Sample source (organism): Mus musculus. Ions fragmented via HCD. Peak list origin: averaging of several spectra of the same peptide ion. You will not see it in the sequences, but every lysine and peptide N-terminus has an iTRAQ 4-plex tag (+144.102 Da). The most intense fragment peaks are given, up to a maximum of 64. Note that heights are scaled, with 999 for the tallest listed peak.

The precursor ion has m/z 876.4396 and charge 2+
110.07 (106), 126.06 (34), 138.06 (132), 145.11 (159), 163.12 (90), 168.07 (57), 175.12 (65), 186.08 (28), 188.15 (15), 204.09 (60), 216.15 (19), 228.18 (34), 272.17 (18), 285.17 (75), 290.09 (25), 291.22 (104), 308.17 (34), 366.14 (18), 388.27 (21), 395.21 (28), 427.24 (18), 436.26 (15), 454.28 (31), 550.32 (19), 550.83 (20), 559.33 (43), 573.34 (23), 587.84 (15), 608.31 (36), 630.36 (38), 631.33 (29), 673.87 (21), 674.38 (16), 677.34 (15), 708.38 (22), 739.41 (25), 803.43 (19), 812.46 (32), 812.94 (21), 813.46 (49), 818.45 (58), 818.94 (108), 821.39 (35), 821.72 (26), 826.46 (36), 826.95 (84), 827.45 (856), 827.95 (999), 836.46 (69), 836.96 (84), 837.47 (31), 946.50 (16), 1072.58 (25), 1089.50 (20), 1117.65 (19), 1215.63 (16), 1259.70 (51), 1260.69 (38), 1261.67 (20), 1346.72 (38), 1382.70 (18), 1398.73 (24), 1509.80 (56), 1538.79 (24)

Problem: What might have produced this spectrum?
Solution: YSPGQLRGS[+79.9663]QYK - very high

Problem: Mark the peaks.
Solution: 145.11 = tag ion | 291.22 = y1 | 308.17 = b1 | 395.21 = b2 | 454.28 = y2 | 630.36 = y10-H3PO4++ | 673.87 = y11-H3PO4++ | 677.34 = b5 | 708.38 = y5-H3PO4 | 827.45 = prec-H3PO4++ | 827.95 = prec-H3PO4++ isotope | 946.50 = b7 | 1072.58 = b9-H3PO4 | 1259.70 = y10-H3PO4 | 1260.69 = y10-H3PO4 isotope | 1261.67 = y10-H3PO4 2nd isotope | 1346.72 = y11-H3PO4

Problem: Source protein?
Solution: Matrix-remodeling-associated protein 7 (Mxra7, Q9CZH7), residues 117 to 128.

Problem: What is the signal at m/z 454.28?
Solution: m/z 454.28 = y2; the last 2 residues (YK), charge 1+.